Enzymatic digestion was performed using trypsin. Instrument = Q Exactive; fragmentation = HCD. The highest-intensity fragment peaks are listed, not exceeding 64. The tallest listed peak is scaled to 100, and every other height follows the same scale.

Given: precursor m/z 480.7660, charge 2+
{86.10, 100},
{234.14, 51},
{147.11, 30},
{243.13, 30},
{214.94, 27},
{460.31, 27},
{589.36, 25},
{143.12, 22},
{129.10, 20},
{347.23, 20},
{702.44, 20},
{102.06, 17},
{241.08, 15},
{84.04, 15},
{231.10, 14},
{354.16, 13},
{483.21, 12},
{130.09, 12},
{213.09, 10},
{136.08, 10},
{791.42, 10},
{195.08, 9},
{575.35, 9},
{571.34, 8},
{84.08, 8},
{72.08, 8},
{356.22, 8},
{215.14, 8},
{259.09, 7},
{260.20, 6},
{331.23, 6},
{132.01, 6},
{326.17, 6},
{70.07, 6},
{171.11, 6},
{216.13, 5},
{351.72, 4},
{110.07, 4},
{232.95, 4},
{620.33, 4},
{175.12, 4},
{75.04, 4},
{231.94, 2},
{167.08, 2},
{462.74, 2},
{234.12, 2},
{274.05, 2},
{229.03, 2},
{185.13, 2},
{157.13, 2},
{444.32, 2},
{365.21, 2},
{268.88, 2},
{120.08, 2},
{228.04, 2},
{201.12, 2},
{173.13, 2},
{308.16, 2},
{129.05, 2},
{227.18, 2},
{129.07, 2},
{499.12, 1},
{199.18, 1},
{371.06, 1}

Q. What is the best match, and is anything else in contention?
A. EELELISK, probability 99%

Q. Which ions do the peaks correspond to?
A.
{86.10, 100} imm. L/I,
{234.14, 51} y2,
{147.11, 30} y1,
{243.13, 30} int(EL),
{214.94, 27} n/a,
{460.31, 27} y4,
{589.36, 25} y5,
{143.12, 22} n/a,
{129.10, 20} y1-H2O,
{347.23, 20} y3,
{702.44, 20} y6,
{102.06, 17} a1,
{241.08, 15} b2-H2O,
{84.04, 15} imm. E-H2O,
{231.10, 14} a2,
{354.16, 13} b3-H2O,
{483.21, 12} b4-H2O,
{130.09, 12} y1-NH3,
{213.09, 10} n/a,
{136.08, 10} n/a,
{791.42, 10} n/a,
{195.08, 9} n/a,
{575.35, 9} n/a,
{571.34, 8} y5-H2O,
{84.08, 8} imm. K-NH3,
{72.08, 8} n/a,
{356.22, 8} int(LEL),
{215.14, 8} int(EL-CO),
{259.09, 7} b2,
{260.20, 6} n/a,
{331.23, 6} n/a,
{132.01, 6} n/a,
{326.17, 6} n/a,
{70.07, 6} n/a,
{171.11, 6} n/a,
{216.13, 5} y2-H2O,
{351.72, 4} y6(2+),
{110.07, 4} n/a,
{232.95, 4} n/a,
{620.33, 4} n/a,
{175.12, 4} n/a,
{75.04, 4} n/a,
{231.94, 2} n/a,
{167.08, 2} n/a,
{462.74, 2} n/a,
{234.12, 2} n/a,
{274.05, 2} n/a,
{229.03, 2} n/a,
{185.13, 2} n/a,
{157.13, 2} n/a,
{444.32, 2} n/a,
{365.21, 2} n/a,
{268.88, 2} n/a,
{120.08, 2} n/a,
{228.04, 2} n/a,
{201.12, 2} int(IS),
{173.13, 2} int(IS-CO),
{308.16, 2} n/a,
{129.05, 2} n/a,
{227.18, 2} int(LI),
{129.07, 2} n/a,
{499.12, 1} n/a,
{199.18, 1} int(LI-CO),
{371.06, 1} n/a

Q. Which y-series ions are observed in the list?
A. y1, y2, y3, y4, y5 and y6.

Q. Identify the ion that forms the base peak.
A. That's imm. L/I at m/z 86.10, in other words the immonium ion of leucine or isoleucine.

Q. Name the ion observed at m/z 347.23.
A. You are looking at y3 at m/z 347.23, which corresponds to the last 3 residues (ISK), charge 1+.

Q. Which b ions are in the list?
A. b2.